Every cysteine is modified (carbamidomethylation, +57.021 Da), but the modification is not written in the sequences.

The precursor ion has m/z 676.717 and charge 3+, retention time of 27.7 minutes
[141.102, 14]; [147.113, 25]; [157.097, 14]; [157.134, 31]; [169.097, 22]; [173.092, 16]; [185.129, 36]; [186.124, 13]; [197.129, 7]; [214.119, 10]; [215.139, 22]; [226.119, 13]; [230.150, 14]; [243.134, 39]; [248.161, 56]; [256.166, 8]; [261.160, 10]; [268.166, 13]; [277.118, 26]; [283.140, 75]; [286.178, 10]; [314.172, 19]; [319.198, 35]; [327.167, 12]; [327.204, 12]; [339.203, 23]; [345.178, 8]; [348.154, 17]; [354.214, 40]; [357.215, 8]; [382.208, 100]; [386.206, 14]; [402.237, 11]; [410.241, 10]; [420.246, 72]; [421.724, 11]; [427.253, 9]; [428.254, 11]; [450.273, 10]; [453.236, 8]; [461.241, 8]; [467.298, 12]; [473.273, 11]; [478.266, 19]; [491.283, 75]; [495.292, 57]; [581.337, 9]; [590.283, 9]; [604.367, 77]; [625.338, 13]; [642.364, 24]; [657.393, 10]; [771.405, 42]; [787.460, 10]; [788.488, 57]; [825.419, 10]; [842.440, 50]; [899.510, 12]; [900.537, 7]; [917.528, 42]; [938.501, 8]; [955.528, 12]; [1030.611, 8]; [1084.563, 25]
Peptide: GVPANVIFEALELALATATK
Confidence in the match: secure
Monoisotopic mass: 2027.1303 Da | Bonds covered: 10 of 19 | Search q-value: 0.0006 | Neutral mass: 2027.129 Da | Residues the ladder does not order: G1-V2, P3-A10, L13-A14
Fragment matches: VPAN internal (382.208), y6 (604.367), PAN internal (283.140), y5 (491.283), y4 (420.246), y8 (788.488), PANVI internal (495.292), y2 (248.161), y9 (917.528), y3 (319.198), y1 (147.113), PANVIF internal (642.364), EAL internal (314.172), FEA internal (348.154), y2-H2O (230.150), b2 (157.097), VPA internal (268.166), NVI internal (327.204), y5-H2O (473.273), y4-H2O (402.237), y7-H2O (657.393), LAT internal (286.178), ALEL internal (427.253), y10 (1030.611), ALA internal (256.166), IFEA internal (461.241), ATAT internal (345.178), ALAT internal (357.215)

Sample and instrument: The proteins underwent trypsin digestion. Note that the data were acquired on Q Exactive with HCD fragmentation.